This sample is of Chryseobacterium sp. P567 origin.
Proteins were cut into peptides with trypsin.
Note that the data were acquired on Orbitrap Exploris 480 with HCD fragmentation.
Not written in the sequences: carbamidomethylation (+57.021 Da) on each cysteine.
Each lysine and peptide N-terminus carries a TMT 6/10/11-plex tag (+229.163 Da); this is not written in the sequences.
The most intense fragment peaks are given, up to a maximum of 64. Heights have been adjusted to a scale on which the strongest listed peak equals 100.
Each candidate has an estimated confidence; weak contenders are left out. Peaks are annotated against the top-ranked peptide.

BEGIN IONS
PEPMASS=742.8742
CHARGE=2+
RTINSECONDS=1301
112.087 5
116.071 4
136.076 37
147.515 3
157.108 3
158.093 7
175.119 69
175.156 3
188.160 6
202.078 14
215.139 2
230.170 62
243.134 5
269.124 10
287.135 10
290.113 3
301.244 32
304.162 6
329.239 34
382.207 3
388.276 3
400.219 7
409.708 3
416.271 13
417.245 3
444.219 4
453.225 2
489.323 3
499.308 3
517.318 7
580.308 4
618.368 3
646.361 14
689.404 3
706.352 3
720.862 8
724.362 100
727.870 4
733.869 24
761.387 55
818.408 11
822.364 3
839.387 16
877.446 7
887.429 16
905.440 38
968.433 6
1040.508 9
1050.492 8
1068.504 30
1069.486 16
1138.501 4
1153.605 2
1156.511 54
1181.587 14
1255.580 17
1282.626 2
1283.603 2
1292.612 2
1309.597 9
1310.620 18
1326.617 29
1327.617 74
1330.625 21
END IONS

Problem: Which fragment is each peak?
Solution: immonium R-NH3 at 112.087, immonium Y at 136.076, y1-H2O at 157.108, y1-NH3 at 158.093, y1 at 175.119, int. LE-CO at 215.139, intact tag at 230.170, int. LE at 243.134, y2-NH3 at 287.135, a1 at 301.244, y2 at 304.162, b1 at 329.239, a2 at 388.276, y3-NH3 at 400.219, b2 at 416.271, y3 at 417.245, a3 at 489.323, b3-H2O at 499.308, b3 at 517.318, y4 at 580.308, a4 at 618.368, b4 at 646.361, y6-H2O at 706.352, y6 at 724.362, prec-H2O^2 at 733.869, b5 at 761.387, b6 at 818.408, y7-NH3 at 822.364, y7 at 839.387, a7 at 877.446, b7-H2O at 887.429, b7 at 905.440, y8 at 968.433, a8 at 1040.508, b8-H2O at 1050.492, b8 at 1068.504, y9 at 1069.486, y10-H2O at 1138.501, y10 at 1156.511, b9 at 1181.587, b10-H2O at 1292.612, b10 at 1310.620

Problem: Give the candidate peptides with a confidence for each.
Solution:
- VSTEDGSYLER | 99%

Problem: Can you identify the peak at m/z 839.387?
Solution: m/z 839.387 represents y7, namely the last 7 residues (DGSYLER), charge 1+.

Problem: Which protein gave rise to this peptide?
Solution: Elongation factor P (efp, A0A1Z3W3X7, Chryseobacterium indologenes), residues 175 to 185 (not unique: other genes encoding it, 1).